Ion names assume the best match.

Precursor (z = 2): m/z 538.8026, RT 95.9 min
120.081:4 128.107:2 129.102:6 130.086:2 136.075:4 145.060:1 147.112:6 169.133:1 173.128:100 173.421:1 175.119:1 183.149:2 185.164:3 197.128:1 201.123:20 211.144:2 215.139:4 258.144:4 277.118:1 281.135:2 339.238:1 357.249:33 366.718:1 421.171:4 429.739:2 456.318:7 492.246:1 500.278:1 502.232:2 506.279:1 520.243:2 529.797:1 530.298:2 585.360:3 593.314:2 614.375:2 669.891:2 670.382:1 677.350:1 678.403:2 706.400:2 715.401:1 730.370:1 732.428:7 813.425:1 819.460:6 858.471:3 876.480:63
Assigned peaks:
m/z 173.128: a2
m/z 876.480: y8
m/z 357.249: y3
m/z 201.123: b2
m/z 456.318: y4
m/z 732.428: y6
m/z 819.460: y7
m/z 147.112: y1
m/z 129.102: y1-H2O
m/z 421.171: int(GSFE)
m/z 120.081: Imm-F
m/z 258.144: b3
m/z 585.360: y5
m/z 858.471: y8-H2O
m/z 429.739: y8-H2O 2+
m/z 130.086: y1-NH3
m/z 211.144: int(PI)
m/z 183.149: int(PI-CO)
m/z 715.401: y6-NH3
m/z 197.128: int(VP)
m/z 366.718: y6 2+
m/z 529.797: p-H2O 2+
m/z 169.133: int(VP-CO)
m/z 145.060: int(GS)
m/z 339.238: y3-H2O
m/z 277.118: int(FE)
m/z 492.246: b5
Top candidate: SIGSFEVPIK (high, 99%)
Theoretical neutral mass: 1075.5914 Da | Error: -0.7 ppm | Explained intensity: 88% | Bond coverage: 7 of 9 | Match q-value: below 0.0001 | Residues the ladder does not order: S1-I2, P8-I9

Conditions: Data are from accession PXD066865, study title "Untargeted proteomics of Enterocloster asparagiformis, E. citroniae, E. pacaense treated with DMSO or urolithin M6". The sample: material: cell lysate; treatment: vehicle (DMSO); time: 4 h. enzyme=trypsin. Instrument | Orbitrap Fusion.